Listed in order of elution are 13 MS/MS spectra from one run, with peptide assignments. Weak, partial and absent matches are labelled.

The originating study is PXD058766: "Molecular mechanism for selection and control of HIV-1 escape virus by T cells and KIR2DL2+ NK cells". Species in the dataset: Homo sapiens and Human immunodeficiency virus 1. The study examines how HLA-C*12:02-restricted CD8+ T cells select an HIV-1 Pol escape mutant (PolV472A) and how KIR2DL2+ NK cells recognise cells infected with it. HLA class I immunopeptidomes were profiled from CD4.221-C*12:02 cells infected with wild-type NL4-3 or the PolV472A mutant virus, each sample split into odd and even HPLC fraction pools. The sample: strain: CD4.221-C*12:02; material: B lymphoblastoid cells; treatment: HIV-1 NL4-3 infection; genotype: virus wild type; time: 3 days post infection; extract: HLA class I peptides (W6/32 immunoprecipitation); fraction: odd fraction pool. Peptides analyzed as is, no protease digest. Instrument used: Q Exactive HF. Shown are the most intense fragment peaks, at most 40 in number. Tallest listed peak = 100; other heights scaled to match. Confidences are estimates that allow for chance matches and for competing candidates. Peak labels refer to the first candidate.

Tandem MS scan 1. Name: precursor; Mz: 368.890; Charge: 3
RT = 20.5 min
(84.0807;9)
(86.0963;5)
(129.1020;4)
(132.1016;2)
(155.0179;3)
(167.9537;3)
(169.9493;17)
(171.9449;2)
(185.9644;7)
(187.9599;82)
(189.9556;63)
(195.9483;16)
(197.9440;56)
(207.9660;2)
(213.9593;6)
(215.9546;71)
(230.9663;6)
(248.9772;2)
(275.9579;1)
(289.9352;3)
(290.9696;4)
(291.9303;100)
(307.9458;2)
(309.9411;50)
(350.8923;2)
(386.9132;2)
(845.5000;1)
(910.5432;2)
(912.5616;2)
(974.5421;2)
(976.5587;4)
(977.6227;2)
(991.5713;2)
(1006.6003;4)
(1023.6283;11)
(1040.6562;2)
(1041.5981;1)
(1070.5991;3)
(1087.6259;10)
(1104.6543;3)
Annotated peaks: 132.1016 is y1 +L; 976.5587 is y8; 845.5000 is b7; 912.5616 is y8-CH4SO; 1104.6543 is parent; 84.0807 is imm K-NH3; 86.0963 is imm L/I
Ranking:
  KAKM(+15.99)KNKQL (strong)
Modified residues: oxidation on M4
Molecular formula: C47H89N15O13S
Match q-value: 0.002
Observed mass: 1103.648 Da

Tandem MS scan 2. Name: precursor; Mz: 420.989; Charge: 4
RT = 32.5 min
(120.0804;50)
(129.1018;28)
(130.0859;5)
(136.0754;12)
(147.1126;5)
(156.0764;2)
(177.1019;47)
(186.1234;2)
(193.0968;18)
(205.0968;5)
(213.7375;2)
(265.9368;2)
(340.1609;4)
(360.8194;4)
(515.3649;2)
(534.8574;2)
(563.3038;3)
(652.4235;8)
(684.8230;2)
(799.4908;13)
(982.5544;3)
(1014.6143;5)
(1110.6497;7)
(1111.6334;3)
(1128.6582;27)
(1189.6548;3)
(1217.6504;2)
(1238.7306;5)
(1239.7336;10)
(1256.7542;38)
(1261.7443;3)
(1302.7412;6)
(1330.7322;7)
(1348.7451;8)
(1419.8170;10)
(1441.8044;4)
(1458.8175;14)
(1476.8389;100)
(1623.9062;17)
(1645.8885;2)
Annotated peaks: 147.1126 is y1 +K; 515.3649 is y4 +RVI; 652.4235 is y5 +H; 799.4908 is y6 +F; 1014.6143 is y8 +SK; 1128.6582 is y9 +N; 1256.7542 is y10 +K; 1419.8170 is y11 +Y; 1476.8389 is y12 +G; 1623.9062 is y13 +F; 205.0968 is b2 +GF; 129.1018 is y1-H2O; 130.0859 is y1-NH3; 1110.6497 is y9-H2O; 1111.6334 is y9-NH3; 1239.7336 is y10-NH3; 1458.8175 is y12-H2O; 177.1019 is a2; 120.0804 is imm F; 136.0754 is imm Y
Ranking:
  GFGYKNSKFHRVIK (very strong)
Modified residues: none
Molecular formula: C79H121N23O18
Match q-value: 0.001
Source protein: Peptidyl-prolyl cis-trans isomerase B (PPIB, P23284)
Position in protein: 85-98
Protein's organism: Homo sapiens
Observed mass: 1679.927 Da

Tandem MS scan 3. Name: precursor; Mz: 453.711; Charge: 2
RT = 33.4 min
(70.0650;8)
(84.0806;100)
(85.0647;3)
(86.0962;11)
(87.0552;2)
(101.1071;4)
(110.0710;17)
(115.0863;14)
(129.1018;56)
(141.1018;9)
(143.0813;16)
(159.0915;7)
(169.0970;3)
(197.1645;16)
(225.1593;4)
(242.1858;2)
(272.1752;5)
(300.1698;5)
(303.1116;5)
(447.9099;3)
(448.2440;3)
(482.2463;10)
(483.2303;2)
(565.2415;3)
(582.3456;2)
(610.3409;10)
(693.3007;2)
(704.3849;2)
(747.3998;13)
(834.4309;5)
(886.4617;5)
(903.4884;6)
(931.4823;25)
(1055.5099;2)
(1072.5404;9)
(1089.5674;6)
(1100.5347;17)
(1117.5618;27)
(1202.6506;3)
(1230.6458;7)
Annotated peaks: 303.1116 is y2 +HM(+15.99); 565.2415 is y4 +YV; 693.3007 is y6 +GA; 143.0813 is b2 +AA; 115.0863 is a2; 110.0710 is imm H
Ranking:
  AAAGAYVHM(+15.99) (strong)
Modified residues: oxidation on M9
Molecular formula: C39H59N11O12S
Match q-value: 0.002
Source protein: Bax inhibitor 1 (TMBIM6, P55061)
Position in protein: 41-49
Protein's organism: Homo sapiens
Observed mass: 905.407 Da

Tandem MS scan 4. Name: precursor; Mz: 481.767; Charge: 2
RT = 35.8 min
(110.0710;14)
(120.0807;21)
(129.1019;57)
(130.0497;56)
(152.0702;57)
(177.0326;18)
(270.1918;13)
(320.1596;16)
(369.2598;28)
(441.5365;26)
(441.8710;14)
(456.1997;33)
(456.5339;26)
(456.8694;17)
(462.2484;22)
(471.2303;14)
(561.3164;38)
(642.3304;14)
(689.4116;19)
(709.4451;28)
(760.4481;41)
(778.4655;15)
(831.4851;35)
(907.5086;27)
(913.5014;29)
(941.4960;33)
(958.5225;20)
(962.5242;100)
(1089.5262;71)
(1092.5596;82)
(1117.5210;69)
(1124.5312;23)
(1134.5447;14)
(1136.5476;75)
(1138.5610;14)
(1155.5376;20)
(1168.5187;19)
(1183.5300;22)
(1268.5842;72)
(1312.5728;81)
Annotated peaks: 462.2484 is y4; 561.3164 is y5 +V; 689.4116 is y6 +K; 760.4481 is y7 +A; 831.4851 is y8 +A; 962.5242 is parent
Ranking:
  MAAKVGVRM (strong)
Modified residues: none
Molecular formula: C40H75N13O10S2
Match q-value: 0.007
Observed mass: 961.519 Da

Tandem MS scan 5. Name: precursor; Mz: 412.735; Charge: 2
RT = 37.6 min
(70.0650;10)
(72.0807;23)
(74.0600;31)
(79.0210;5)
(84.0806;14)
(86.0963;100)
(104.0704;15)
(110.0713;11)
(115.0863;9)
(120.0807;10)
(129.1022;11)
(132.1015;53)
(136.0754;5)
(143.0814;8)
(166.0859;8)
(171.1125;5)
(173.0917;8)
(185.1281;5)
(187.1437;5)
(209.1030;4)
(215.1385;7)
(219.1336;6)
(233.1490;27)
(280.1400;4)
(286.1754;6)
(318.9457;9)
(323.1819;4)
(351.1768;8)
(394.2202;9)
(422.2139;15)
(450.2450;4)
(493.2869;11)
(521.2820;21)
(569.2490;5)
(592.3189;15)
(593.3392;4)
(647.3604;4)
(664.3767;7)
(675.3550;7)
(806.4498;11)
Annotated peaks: 132.1015 is y1 +L; 233.1490 is y2 +T; 143.0814 is b2 +AA; 351.1768 is b4 +AH; 422.2139 is b5 +A; 521.2820 is b6 +V; 592.3189 is b7 +A; 215.1385 is y2-H2O; 286.1754 is y3-H2O; 593.3392 is y6-H2O; 664.3767 is y7-H2O; 675.3550 is b8-H2O; 115.0863 is a2; 323.1819 is a4; 394.2202 is a5; 493.2869 is a6; 171.1125 is AV internal; 173.0917 is AT internal; 209.1030 is AH internal; 280.1400 is AAH internal; 72.0807 is imm V; 74.0600 is imm T; 86.0963 is imm L/I; 110.0713 is imm H
Ranking:
  AAAHAVATL (very strong)
Modified residues: none
Molecular formula: C36H61N11O11
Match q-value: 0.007
Source protein: Nuclear respiratory factor 1 (NRF1, Q16656)
Position in protein: 410-418
Protein's organism: Homo sapiens
Observed mass: 823.455 Da

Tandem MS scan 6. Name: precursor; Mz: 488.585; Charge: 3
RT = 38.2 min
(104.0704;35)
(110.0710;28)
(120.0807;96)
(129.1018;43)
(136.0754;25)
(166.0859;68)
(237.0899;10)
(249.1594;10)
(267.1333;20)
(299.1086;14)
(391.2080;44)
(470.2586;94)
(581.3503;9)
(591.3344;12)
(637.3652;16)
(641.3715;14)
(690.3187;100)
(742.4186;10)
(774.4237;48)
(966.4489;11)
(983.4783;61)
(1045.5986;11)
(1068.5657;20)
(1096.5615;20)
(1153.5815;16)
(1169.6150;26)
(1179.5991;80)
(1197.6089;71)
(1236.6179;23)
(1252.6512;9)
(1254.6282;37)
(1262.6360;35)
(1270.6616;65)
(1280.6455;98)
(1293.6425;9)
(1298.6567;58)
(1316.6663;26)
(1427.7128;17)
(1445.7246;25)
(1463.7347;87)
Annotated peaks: 166.0859 is y1 +F; 267.1333 is y2 +T; 637.3652 is y5 +RIT; 774.4237 is y6 +H; 391.2080 is b3 +RAY; 690.3187 is b6 +PSD; 983.4783 is b8 +HR; 1096.5615 is b9 +I; 1197.6089 is b10 +T; 1298.6567 is b11 +T; 966.4489 is b8-NH3; 1179.5991 is b10-H2O; 1280.6455 is b11-H2O; 1068.5657 is a9; 1169.6150 is a10; 1270.6616 is a11; 1463.7347 is parent; 110.0710 is imm H; 120.0807 is imm F; 136.0754 is imm Y
Ranking:
  RAYPSDHRITTF (very strong)
Modified residues: none
Molecular formula: C65H98N20O19
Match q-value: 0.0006
Source protein: Homeobox protein Hox-A1 (HOXA1, P49639)
Position in protein: 26-37
Protein's organism: Homo sapiens
Observed mass: 1462.733 Da

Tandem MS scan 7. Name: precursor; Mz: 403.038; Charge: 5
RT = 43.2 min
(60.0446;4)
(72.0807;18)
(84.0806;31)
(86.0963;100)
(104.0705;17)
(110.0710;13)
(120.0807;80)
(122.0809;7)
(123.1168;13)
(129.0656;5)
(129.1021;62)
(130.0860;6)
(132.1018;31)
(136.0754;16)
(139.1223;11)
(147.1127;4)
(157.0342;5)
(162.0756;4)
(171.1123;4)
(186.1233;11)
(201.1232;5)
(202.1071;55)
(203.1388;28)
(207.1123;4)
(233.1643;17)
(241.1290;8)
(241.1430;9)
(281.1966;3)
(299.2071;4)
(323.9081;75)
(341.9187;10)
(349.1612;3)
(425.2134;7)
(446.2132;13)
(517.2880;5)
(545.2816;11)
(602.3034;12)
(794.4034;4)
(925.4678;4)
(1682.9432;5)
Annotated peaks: 147.1127 is y1 +K; 1682.9432 is y13; 201.1232 is b2 +LS; 129.1021 is y1-H2O; 130.0860 is y1-NH3; 60.0446 is imm S; 72.0807 is imm V; 84.0806 is imm K-NH3; 86.0963 is imm L/I; 110.0710 is imm H; 120.0807 is imm F
Ranking:
  LSKVWRDQHFVKIQVK (weak)
Observed mass: 2010.154 Da

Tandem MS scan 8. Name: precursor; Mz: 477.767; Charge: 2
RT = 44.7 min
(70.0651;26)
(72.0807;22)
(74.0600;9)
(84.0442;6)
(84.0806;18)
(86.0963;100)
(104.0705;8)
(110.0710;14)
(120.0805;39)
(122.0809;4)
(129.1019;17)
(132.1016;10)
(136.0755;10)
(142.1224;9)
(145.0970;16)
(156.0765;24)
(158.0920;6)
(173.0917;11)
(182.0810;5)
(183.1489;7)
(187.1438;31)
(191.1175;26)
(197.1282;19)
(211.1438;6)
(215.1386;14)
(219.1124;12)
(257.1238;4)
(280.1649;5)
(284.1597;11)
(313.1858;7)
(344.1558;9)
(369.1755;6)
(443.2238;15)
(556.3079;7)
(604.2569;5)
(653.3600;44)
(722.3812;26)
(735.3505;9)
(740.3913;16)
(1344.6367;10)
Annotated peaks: 156.0765 is y1 +H; 257.1238 is y2 +T; 344.1558 is y3 +S; 443.2238 is y4 +V; 556.3079 is y5 +I; 653.3600 is y6 +P; 740.3913 is y7 +S; 215.1386 is b2 +LT; 722.3812 is y7-H2O; 197.1282 is b2-H2O; 284.1597 is b3-H2O; 187.1438 is a2; 183.1489 is PI-CO internal; 211.1438 is PI internal; 70.0651 is imm P; 72.0807 is imm V; 74.0600 is imm T; 86.0963 is imm L/I; 110.0710 is imm H
Ranking:
  LTSPIVSTH (very strong)
Modified residues: none
Molecular formula: C42H71N11O14
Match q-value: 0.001
Source protein: Ankyrin repeat domain-containing protein 13D (ANKRD13D, Q6ZTN6)
Position in protein: 226-234
Protein's organism: Homo sapiens
Observed mass: 953.519 Da

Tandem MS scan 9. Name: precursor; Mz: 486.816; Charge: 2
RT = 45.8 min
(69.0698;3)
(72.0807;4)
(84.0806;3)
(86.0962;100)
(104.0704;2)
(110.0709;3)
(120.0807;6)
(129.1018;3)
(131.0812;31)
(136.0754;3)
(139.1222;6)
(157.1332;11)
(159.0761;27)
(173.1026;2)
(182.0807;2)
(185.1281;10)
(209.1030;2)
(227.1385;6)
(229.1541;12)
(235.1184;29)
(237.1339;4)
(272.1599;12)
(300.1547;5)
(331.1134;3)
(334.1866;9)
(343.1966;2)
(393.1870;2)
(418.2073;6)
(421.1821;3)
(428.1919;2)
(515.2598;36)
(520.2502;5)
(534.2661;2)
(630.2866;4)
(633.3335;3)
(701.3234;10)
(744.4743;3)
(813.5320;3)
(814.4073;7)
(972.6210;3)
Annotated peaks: 229.1541 is y2 +PL; 744.4743 is b7; 972.6210 is parent; 72.0807 is imm V; 84.0806 is imm K-NH3; 86.0962 is imm L/I; 120.0807 is imm F
Ranking:
  FAKKGVLPL (weak)
Observed mass: 971.617 Da

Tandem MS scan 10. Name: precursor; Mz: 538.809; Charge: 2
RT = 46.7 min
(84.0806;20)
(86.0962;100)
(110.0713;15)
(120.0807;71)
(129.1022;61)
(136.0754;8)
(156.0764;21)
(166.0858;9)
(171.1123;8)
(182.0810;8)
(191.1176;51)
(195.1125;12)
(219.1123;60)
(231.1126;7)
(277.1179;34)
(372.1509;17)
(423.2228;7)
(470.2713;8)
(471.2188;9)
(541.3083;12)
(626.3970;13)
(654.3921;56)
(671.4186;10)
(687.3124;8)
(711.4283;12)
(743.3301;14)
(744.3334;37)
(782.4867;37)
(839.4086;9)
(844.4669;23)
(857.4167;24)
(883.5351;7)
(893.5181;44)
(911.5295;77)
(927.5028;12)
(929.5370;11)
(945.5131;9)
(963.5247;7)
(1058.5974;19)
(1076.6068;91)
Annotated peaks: 166.0858 is y1 +F; 423.2228 is y3 +KE; 470.2713 is b4; 541.3083 is b5 +A; 654.3921 is b6 +L; 782.4867 is b7 +K; 911.5295 is b8 +E; 277.1179 is y2-H2O; 893.5181 is b8-H2O; 626.3970 is a6; 883.5351 is a8; 1076.6068 is parent; 84.0806 is imm K-NH3; 86.0962 is imm L/I; 120.0807 is imm F
Ranking:
  RAIEALKEF (very strong)
Modified residues: none
Molecular formula: C49H81N13O14
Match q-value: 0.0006
Source protein: Heterogeneous nuclear ribonucleoprotein Q (SYNCRIP, O60506)
Position in protein: 60-68
Protein's organism: Homo sapiens
Observed mass: 1075.603 Da

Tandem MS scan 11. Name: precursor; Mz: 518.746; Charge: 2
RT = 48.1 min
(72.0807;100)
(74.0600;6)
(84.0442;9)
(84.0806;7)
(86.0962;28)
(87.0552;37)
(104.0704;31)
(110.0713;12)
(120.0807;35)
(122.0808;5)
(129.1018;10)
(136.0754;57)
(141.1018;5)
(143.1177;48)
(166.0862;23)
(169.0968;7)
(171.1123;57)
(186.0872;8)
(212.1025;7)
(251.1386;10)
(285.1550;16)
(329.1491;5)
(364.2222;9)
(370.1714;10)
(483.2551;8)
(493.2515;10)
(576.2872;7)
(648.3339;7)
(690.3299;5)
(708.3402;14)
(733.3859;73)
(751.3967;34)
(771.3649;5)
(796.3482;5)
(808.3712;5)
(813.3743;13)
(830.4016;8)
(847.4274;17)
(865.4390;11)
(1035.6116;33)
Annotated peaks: 166.0862 is y1 +F; 329.1491 is y2 +Y; 493.2515 is b5; 708.3402 is b7 +TN; 576.2872 is b6-H2O; 690.3299 is b7-H2O; 285.1550 is ING internal; 74.0600 is imm T; 86.0962 is imm L/I; 87.0552 is imm N; 110.0713 is imm H; 120.0807 is imm F; 136.0754 is imm Y
Ranking:
  HINGATNYF (strong)
Modified residues: none
Molecular formula: C47H65N13O14
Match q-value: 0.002
Source protein: Nucleotidyltransferase MB21D2 (MB21D2, Q8IYB1)
Position in protein: 170-178
Protein's organism: Homo sapiens
Observed mass: 1035.477 Da

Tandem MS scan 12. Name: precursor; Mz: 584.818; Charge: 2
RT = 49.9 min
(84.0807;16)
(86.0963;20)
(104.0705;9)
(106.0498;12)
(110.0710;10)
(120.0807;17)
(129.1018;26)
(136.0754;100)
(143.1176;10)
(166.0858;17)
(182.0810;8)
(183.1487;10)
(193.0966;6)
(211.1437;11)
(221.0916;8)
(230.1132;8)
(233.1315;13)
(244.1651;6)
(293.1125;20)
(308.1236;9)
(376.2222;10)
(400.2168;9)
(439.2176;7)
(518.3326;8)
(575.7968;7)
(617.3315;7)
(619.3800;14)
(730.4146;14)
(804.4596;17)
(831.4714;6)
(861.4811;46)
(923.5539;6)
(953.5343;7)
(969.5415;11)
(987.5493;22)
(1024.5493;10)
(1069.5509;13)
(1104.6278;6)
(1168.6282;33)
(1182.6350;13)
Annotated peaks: 182.0810 is y1 +Y; 439.2176 is y3 +KE; 617.3315 is b5; 730.4146 is b6 +I; 987.5493 is b8 +KE; 293.1125 is y2-H2O; 923.5539 is b8-CH4SO; 969.5415 is b8-H2O; 233.1315 is a2; 1168.6282 is parent; 84.0807 is imm K-NH3; 86.0963 is imm L/I; 136.0754 is imm Y
Ranking:
  M(+15.99)LKDIIKEY (strong)
Modified residues: oxidation on M1
Molecular formula: C53H89N11O16S
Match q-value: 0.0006
Source protein: Melanoma-associated antigen D2 (MAGED2, Q9UNF1)
Position in protein: 305-313
Protein's organism: Homo sapiens
Observed mass: 1167.621 Da

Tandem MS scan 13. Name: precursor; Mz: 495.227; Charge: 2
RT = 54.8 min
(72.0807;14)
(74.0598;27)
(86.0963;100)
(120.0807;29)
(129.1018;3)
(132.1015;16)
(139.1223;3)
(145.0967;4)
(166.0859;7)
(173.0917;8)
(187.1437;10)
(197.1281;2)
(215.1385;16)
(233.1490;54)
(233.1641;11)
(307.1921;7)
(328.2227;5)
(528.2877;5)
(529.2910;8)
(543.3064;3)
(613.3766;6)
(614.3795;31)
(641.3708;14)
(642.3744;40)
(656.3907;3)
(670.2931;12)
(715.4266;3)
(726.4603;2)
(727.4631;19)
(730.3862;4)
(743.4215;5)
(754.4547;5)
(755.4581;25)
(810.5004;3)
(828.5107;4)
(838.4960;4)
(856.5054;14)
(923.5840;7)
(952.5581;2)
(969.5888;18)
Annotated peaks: 670.2931 is y6; 173.0917 is b2 +TA; 74.0598 is a1; 145.0967 is a2; 120.0807 is imm F
Ranking:
  TAFPGWSSH (weak)
Observed mass: 988.439 Da